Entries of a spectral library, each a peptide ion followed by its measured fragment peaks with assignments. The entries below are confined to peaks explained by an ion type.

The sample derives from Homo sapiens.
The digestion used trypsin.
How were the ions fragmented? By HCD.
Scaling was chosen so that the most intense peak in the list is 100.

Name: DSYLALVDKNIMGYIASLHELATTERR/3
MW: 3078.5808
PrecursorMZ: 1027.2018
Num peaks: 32
136.0760 77 imm(Y)
175.1194 32 y1
185.1289 10 internal-LA
251.1029 12 internal-SY
331.2198 26 y2
346.1775 12 internal-SYL-H2O
348.1198 71 b3-H2O
364.1877 10 internal-SYL
366.1299 45 b3
479.2130 27 b4
532.2410 23 b5-H2O
550.2512 47 b5
645.3386 13 y5-NH3
663.3353 24 b6
846.4800 11 y7
858.9572 15 y15^2
859.4559 21 y15^2 13C
924.4790 24 y16^2
924.9779 34 y16^2 13C
981.0195 24 y17^2
1029.5253 10 y18-NH3^2
1038.0457 48 y18^2
1093.5809 12 y19-NH3^2
1102.0913 90 y19^2
1151.0828 20 y20-NH3^2
1159.6051 84 y20^2
1200.6206 12 b22-H2O^2
1209.1442 62 y21^2
1209.6399 100 b22^2
1265.6925 48 y22^2
1301.2139 41 y23^2
1357.7412 12 y24^2
Chance of being right: 99%